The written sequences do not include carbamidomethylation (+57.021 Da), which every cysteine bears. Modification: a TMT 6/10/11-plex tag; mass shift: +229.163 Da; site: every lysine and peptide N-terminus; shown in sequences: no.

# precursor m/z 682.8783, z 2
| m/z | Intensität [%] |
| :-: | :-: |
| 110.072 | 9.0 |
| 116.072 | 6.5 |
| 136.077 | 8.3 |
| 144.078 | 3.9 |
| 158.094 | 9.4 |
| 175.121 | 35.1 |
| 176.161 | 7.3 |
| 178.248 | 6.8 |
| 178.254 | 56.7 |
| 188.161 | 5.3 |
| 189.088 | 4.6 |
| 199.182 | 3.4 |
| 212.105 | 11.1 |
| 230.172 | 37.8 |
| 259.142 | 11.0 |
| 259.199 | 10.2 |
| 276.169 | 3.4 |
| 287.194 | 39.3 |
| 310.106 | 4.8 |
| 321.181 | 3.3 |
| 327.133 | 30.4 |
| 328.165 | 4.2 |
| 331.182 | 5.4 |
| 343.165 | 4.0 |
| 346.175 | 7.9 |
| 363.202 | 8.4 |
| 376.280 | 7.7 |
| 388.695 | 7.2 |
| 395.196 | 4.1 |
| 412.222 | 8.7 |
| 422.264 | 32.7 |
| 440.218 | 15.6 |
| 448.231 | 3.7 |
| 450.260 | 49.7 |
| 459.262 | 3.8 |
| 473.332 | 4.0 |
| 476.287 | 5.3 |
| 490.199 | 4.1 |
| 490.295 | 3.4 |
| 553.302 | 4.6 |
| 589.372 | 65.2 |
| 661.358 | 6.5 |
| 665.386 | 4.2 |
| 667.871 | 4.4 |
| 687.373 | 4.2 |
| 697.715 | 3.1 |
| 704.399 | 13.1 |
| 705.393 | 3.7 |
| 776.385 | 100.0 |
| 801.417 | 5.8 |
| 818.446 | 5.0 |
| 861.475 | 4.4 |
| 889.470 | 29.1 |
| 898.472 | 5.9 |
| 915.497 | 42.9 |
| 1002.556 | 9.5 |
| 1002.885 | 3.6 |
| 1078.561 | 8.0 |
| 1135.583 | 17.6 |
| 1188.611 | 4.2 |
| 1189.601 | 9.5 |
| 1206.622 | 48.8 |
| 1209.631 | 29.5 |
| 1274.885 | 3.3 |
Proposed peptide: GYPNDLLSTR
Certainty: firm, 99%
PTMs: only the fixed ones
Calculated monoisotopic mass: 1363.7299 Da
Precursor error: +8.9 ppm
Share of listed intensity explained: 69%
From protein: Cupin 2 conserved barrel domain protein (Dhaf_1181, B8G124)
Species: Desulfitobacterium hafniense
Observed mass: 1363.742 Da
Peak labels:
- 136.077: immonium Y
- 158.094: y1-NH3
- 175.121: y1
- 189.088: int ST
- 212.105: int PN
- 230.172: whole tag
- 259.142: y2-NH3
- 259.199: a1
- 276.169: y2
- 287.194: b1
- 327.133: int PND
- 343.165: int NDL
- 346.175: y3-NH3
- 363.202: y3
- 422.264: a2
- 440.218: int PNDL
- 450.260: b2
- 459.262: y4-NH3
- 476.287: y4
- 490.199: int YPND
- 553.302: int PNDLL
- 589.372: y5
- 661.358: b4
- 687.373: y6-NH3
- 704.399: y6
- 776.385: b5
- 801.417: y7-NH3
- 818.446: y7
- 861.475: a6
- 889.470: b6
- 898.472: y8-NH3
- 915.497: y8
- 1002.556: b7
- 1078.561: y9

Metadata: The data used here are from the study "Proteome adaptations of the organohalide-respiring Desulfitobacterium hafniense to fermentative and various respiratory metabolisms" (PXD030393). The sample material stems from Desulfitobacterium hafniense DCB-2. Sample details: strain: DCB-2; material: cells; extract: OFF-Gel peptide fraction; fraction: 04. The proteins had been digested by trypsin. MS/MS on Orbitrap Fusion Lumos, fragmentation by HCD.